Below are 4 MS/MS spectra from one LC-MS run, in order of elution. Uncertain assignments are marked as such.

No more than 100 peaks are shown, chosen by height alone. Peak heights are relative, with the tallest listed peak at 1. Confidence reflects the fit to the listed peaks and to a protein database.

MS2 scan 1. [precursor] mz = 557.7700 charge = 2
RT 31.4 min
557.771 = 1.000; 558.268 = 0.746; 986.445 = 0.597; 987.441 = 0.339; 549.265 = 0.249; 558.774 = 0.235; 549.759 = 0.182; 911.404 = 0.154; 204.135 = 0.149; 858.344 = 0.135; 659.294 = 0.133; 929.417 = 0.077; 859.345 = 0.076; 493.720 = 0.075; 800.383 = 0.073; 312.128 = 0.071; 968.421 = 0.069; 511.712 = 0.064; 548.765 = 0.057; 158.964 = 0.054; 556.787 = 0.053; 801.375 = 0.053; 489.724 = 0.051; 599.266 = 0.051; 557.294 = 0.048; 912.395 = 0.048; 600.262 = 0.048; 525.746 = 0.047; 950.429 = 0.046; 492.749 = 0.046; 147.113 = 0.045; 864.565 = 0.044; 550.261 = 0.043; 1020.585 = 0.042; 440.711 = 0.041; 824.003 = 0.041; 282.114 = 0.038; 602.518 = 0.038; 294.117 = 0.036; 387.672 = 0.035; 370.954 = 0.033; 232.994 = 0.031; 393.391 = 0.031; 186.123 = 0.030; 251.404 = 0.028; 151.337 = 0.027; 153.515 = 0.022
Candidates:
1) KGESSVSVDGK with a sodium ion in place of a proton (+21.982 Da); the site is not settled (0.90)
Fragment annotation: 557.771 [parent++]; 558.268 [parent++ 13C]; 986.445 [y10]; 987.441 [y10 13C]; 549.265 [parent-NH3++]; 558.774 [parent++ 13C2]; 911.404 [b9]; 204.135 [y2]; 929.417 [y9]; 493.720 [y10++]; 800.383 [y8]; 968.421 [b10]; 548.765 [parent-H2O++]; 912.395 [y9-NH3]; 950.429 [b10-H2O]; 147.113 [y1]; 186.123 [b2]

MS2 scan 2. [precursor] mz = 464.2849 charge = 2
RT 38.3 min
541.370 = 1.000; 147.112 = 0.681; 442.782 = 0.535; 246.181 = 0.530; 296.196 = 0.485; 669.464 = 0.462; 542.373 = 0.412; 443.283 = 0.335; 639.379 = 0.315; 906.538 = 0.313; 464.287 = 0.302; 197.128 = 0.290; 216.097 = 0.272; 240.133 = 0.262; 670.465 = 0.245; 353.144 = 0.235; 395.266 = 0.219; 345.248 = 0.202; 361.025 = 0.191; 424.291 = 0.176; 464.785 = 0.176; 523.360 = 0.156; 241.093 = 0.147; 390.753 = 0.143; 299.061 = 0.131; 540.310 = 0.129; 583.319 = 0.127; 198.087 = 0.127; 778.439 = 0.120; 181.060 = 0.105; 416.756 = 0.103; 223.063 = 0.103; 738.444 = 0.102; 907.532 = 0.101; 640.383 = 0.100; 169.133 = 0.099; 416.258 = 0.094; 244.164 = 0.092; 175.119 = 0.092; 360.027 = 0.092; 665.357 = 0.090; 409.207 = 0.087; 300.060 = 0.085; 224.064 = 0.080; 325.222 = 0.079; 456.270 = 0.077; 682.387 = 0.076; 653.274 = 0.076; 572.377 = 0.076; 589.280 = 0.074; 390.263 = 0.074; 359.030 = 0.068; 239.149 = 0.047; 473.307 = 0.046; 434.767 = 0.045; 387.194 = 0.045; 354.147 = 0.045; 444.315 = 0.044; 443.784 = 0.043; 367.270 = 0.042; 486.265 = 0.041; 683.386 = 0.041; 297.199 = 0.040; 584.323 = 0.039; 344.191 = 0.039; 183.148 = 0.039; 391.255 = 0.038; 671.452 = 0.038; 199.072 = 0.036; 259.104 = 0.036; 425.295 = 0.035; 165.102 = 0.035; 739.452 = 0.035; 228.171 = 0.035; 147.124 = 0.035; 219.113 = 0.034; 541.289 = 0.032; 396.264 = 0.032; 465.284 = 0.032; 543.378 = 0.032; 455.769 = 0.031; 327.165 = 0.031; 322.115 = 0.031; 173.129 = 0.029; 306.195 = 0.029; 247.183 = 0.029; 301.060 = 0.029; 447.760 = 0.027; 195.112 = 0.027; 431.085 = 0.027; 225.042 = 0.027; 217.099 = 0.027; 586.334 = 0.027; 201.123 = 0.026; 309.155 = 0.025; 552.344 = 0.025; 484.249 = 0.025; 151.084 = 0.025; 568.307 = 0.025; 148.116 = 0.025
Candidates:
1) (carb)-SQKPVVVK (0.90)
Mods: carbamylation on the N-terminus
Theoretical neutral mass: 926.5549 Da
Bond coverage: 6 of 7
Fragment annotation: 541.370 [y5]; 147.112 [y1]; 246.181 [y2]; 296.196 [internal PVV]; 669.464 [y6]; 542.373 [y5 13C]; 464.287 [parent++]; 670.465 [y6 13C]; 395.266 [internal PVVV]; 345.248 [y3]; 424.291 [internal KPVV]; 464.785 [parent++ 13C]; 241.093 [b2-H2O]; 390.753 [y7-NH3++]; 583.319 [b5]; 665.357 [b6-NH3]; 325.222 [internal KPV]; 682.387 [b6]; 387.194 [b3]; 444.315 [y4]; 683.386 [b6 13C]; 297.199 [internal PVV 13C]; 584.323 [b5 13C]; 391.255 [y7-NH3++ 13C]; 259.104 [b2]; 425.295 [internal KPVV 13C]; 228.171 [y2-H2O]; 465.284 [parent++ 13C2]; 543.378 [y5 13C2]; 455.769 [parent-NH3++]; 247.183 [y2 13C]; 484.249 [b4]; 148.116 [y1 13C]

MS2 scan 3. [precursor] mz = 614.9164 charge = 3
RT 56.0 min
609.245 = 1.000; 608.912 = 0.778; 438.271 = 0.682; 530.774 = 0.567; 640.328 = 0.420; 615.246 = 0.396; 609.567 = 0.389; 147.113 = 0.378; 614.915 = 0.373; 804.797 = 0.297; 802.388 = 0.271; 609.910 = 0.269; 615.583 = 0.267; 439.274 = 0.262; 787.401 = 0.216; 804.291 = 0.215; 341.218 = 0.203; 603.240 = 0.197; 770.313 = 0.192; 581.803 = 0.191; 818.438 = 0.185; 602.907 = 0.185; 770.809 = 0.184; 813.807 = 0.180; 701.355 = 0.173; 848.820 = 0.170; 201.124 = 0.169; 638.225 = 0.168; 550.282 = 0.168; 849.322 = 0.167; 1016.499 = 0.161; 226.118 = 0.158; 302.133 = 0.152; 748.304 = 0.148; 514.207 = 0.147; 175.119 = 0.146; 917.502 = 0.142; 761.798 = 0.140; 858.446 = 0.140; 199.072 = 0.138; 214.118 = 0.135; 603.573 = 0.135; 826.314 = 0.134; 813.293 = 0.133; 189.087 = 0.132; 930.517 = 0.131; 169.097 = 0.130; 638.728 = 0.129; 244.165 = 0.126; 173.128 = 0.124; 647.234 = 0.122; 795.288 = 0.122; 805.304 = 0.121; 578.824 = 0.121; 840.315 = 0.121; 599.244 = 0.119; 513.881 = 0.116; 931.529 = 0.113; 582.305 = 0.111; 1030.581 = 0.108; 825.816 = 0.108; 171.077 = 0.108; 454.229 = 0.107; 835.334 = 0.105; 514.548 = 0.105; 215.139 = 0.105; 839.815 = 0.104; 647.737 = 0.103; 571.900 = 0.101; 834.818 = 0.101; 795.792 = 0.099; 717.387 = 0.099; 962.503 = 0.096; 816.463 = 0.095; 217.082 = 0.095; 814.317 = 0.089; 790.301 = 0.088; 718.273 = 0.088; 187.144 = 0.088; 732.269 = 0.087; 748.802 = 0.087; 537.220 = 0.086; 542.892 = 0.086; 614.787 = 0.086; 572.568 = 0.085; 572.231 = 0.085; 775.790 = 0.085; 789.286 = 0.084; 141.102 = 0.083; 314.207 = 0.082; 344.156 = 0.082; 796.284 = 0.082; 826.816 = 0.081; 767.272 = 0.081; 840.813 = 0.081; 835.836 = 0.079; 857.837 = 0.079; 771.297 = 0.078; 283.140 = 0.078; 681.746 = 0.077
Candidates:
1) ESSPTYSPGFSDSTSGAK with a calcium ion in place of two protons (+37.947 Da) (unlocalised) (0.40)
2) another sequence or form (0.60)
Fragment annotation: 609.245 [parent-NH3+++]; 608.912 [parent-H2O+++]; 615.246 [parent+++ 13C]; 147.113 [y1]; 614.915 [parent+++]; 615.583 [parent+++ 13C2]; 770.313 [y15++]; 770.809 [y15++ 13C]; 201.124 [y2-NH3]; 550.282 [y6]; 761.798 [y15-NH3++]; 199.072 [b2-H2O]; 189.087 [a2]; 513.881 [y15+++]; 571.900 [y17+++]; 217.082 [b2]; 542.892 [y16+++]; 572.568 [y17+++ 13C2]; 572.231 [y17+++ 13C]

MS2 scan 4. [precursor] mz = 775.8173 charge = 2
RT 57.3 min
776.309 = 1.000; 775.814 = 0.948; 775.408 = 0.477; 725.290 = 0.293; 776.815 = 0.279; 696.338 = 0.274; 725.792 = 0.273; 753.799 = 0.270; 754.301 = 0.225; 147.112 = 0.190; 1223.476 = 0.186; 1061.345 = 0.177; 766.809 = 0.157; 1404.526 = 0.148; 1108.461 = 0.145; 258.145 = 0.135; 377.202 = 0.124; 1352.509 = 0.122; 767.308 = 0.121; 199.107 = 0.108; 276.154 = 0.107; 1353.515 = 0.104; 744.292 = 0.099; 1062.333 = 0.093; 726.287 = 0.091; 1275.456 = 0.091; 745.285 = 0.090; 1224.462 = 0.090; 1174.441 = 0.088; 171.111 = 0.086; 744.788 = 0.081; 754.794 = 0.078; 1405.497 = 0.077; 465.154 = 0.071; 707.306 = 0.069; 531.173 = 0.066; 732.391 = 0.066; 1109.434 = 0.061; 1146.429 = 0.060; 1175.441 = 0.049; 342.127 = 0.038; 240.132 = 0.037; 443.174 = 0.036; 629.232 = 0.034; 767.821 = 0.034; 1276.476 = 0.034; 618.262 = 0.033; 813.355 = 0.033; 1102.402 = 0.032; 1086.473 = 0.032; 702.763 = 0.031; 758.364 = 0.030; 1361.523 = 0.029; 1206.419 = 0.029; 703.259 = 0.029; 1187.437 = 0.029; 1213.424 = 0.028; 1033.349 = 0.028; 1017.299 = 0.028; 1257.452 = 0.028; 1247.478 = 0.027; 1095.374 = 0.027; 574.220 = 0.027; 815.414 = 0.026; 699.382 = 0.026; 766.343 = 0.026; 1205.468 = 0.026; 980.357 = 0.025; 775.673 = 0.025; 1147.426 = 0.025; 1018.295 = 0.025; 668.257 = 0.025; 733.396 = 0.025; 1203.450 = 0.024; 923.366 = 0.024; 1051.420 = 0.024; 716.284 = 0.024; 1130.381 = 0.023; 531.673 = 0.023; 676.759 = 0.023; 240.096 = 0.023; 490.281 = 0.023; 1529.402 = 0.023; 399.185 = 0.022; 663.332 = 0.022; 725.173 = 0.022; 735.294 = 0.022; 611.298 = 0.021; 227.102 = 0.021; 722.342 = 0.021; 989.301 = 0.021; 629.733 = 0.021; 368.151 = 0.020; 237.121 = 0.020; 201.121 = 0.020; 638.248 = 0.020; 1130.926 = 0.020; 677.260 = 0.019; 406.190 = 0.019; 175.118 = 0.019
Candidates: not identified

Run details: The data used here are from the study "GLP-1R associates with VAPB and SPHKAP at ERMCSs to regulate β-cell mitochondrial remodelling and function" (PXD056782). Species: Rattus norvegicus. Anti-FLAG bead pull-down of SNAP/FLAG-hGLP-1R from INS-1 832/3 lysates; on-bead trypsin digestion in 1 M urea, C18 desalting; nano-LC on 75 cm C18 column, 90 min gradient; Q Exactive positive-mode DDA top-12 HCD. Protease used: trypsin. How were the spectra acquired? On Q Exactive, using HCD.